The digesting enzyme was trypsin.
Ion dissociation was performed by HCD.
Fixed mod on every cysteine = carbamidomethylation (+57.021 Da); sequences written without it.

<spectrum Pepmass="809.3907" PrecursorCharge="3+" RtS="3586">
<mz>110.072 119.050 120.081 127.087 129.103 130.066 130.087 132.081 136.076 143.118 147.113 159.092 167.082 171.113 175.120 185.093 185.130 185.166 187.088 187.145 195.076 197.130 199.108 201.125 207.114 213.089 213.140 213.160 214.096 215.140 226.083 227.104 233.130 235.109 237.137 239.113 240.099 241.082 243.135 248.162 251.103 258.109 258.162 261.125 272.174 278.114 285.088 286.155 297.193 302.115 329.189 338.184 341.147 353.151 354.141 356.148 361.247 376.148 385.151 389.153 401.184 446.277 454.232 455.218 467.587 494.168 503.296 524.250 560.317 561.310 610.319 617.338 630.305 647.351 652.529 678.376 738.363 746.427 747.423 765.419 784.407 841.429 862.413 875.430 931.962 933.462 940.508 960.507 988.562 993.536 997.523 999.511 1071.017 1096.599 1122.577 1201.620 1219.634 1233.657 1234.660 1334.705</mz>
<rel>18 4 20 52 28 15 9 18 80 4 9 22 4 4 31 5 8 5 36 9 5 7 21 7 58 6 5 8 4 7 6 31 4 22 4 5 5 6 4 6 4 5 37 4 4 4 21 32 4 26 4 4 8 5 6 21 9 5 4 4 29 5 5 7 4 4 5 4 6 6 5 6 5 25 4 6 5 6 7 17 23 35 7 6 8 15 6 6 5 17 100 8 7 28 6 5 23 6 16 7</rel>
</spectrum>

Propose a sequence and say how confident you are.
1. VWDYNEGEVTHVGVGHSGNITR (very strong)

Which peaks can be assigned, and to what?
| m/z | ion |
|---|---|
| 175.12 | y1 +R |
| 503.30 | y4 +NIT |
| 560.32 | y5 +G |
| 647.35 | y6 +S |
| 784.41 | y7 +H |
| 841.43 | y8 +G |
| 940.51 | y9 +V |
| 997.52 | y10 +G |
| 1096.60 | y11 +V |
| 1233.66 | y12 +H |
| 617.34 | y12²⁺ |
| 1334.71 | y13 +T |
| 931.96 | y18²⁺ |
| 1071.02 | y20²⁺ +DY |
| 286.16 | b2 +VW |
| 401.18 | b3 +D |
| 258.16 | a2 |
| 338.18 | int(VTH) |
| 110.07 | imm H |
| 136.08 | imm Y |
| 159.09 | imm W |

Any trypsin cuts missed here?
No missed sites.

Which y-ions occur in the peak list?
y1, y4, y5, y6, y7, y8, y9, y10, y11, y12, y13, y18 and y20.

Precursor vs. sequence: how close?
m/z (calc) = 809.3876; error = +3.8 ppm.